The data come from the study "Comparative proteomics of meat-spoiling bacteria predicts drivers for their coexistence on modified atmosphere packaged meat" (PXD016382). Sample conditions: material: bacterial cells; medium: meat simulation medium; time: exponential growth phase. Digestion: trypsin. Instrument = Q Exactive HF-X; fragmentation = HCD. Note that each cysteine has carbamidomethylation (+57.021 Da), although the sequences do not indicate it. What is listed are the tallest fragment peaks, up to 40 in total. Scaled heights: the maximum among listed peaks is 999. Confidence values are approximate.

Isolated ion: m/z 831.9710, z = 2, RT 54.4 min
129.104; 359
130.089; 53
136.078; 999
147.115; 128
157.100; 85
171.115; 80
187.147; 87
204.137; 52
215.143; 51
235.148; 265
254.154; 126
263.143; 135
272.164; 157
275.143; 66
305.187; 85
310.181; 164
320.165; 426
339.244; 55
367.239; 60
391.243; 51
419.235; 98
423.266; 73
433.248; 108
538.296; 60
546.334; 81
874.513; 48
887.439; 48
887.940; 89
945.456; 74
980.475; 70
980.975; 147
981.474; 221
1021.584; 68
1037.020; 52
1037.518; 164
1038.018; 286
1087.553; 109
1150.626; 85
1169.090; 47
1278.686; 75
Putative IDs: {"VATIQEFNTIIQTGK": "confident, 99%"}
Mods: none
Explained intensity: 29%
Backbone bonds with an ion: 11 of 14
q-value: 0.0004
Order taken from the database: V1-A2, N8-I10
Peak annotations:
y1+ +K	147.115
y2+ +G	204.137
y3+ +T	305.187
y4+ +Q	433.248
y5+ +I	546.334
y8+ +NTI	874.513
y9+ +F	1021.584
y10+ +E	1150.626
y11+ +Q	1278.686
b2+ +VA	171.115
b3+ +T	272.164
y1-H2O+	129.104
y1-NH3+	130.089
b3-H2O+	254.154
b4-H2O+	367.239
Likely interfering peptide: GVYVLADSGEGEKTTAEMIDLYK, 3+, precursor 830.42. Ions: b2+ 157.100, y2+ 310.181, b3+ 320.165, b4+ 419.235, y3+ 423.266, y4+ 538.296